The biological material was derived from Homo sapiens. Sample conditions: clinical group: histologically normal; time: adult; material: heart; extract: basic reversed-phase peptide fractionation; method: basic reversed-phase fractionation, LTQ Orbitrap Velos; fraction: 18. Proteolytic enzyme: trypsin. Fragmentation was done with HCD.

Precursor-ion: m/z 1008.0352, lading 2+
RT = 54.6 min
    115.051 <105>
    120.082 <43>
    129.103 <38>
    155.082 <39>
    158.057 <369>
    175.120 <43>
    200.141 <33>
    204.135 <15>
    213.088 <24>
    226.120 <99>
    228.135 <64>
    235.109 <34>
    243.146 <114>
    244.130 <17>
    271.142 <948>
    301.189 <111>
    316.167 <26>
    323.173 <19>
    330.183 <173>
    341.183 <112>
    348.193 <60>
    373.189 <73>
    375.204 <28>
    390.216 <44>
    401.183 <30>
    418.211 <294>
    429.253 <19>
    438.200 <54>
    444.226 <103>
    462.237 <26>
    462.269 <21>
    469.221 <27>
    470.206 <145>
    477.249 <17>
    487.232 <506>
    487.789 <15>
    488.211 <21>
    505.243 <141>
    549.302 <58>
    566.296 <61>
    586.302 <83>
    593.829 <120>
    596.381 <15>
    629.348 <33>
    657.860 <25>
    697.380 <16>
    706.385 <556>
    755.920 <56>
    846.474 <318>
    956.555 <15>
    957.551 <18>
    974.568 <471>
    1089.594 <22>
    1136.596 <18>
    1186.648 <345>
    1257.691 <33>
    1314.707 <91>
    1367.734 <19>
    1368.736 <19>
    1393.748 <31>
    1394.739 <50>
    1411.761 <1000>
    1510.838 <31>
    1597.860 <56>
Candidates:
1) (+43.01)-NLFSVPGAPDKPTVSSVTR	confident, 99%
Modified residues: carbamylation on the N-terminus
Elemental formula: C88H143N25O29
Theoretical neutral mass: 2014.0484 Da
Intensity explained: 88%
Bond coverage: 14 of 18
Neutral mass: 2014.056 Da
Stretches of unproven order: P12-V14, S16-T18
Matched peaks: 175.120 y1, 462.269 y4, 549.302 y5, 846.474 y8, 974.568 y9, 487.789 y9++, 1089.594 y10, 1186.648 y11, 593.829 y11++, 1257.691 y12, 629.348 y12++, 1314.707 y13, 657.860 y13++, 1411.761 y14, 706.385 y14++, 1510.838 y15, 755.920 y15++, 1597.860 y16, 158.057 b1, 271.142 b2, 418.211 b3, 505.243 b4, 956.555 y9-H2O, 1393.748 y14-H2O, 1394.739 y14-NH3, 697.380 y14-H2O++, 401.183 b3-NH3, 487.232 b4-H2O, 586.302 b5-H2O, 243.146 a2, 390.216 a3, 477.249 a4, 155.082 int. PG, 213.088 int. PD, 226.120 int. PGA, 235.109 int. FS, 244.130 int. DK, 323.173 int. PGAP, 330.183 int. LFS-H2O, 341.183 int. PDK, 348.193 int. LFS, 438.200 int. PGAPD, 566.296 int. PGAPDK, 120.082 F immonium, 957.551 y9-H2O M+1